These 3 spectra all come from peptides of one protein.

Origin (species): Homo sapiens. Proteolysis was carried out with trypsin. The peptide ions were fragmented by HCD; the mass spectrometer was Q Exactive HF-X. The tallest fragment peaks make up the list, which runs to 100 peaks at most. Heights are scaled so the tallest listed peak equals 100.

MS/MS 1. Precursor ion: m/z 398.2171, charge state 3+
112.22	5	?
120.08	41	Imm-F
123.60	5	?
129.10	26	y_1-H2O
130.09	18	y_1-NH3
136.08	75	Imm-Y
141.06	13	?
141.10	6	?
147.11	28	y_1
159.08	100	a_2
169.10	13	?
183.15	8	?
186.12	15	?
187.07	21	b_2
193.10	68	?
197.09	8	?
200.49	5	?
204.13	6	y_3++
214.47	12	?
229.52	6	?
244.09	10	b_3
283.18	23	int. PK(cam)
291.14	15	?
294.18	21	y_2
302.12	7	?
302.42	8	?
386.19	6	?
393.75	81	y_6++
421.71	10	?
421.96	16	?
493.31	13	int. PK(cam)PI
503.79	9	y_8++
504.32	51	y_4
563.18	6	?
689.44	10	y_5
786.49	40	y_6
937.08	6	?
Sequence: DAGYPK(cam)PIFK, probability 90%

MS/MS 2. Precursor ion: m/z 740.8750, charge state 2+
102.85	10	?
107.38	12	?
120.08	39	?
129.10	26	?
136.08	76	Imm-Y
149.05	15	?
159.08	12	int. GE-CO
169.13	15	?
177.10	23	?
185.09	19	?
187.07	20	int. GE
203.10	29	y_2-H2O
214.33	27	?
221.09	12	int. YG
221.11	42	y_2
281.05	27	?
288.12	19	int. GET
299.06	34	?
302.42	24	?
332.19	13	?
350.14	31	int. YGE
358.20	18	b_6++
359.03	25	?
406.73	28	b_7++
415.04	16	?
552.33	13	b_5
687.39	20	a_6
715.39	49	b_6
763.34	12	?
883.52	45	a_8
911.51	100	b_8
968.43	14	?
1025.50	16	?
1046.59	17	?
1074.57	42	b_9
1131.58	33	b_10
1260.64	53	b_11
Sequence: RPALNYPVYGETT, probability 99%

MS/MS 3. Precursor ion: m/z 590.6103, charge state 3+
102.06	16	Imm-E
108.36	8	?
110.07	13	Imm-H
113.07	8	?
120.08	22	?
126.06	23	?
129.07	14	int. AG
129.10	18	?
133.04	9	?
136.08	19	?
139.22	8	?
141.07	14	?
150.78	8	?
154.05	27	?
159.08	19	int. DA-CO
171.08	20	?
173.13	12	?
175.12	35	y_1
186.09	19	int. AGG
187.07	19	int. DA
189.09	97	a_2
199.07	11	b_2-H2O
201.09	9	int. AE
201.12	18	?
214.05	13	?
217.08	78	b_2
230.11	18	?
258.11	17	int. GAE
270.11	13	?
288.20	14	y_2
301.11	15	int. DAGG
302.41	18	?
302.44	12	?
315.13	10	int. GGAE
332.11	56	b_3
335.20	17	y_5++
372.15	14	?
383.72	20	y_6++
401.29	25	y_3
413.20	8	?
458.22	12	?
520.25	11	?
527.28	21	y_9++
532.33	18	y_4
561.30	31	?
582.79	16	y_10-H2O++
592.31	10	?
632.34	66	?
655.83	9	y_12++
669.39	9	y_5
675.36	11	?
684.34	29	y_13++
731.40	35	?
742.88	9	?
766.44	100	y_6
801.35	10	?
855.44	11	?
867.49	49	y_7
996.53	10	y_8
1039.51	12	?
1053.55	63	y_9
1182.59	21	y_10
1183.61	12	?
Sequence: SEDAGGAEGETPHMLLR, probability 99%

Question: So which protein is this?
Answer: Proteoglycan 4 (PRG4, Q92954).

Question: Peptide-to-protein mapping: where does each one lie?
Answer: SEDAGGAEGETPHMLLR (1094-1110), DAGYPKPIFK (1225-1234), RPALNYPVYGETT (1285-1297).

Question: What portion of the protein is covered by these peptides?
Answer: Covered: 40 of 1404 residues = 3%.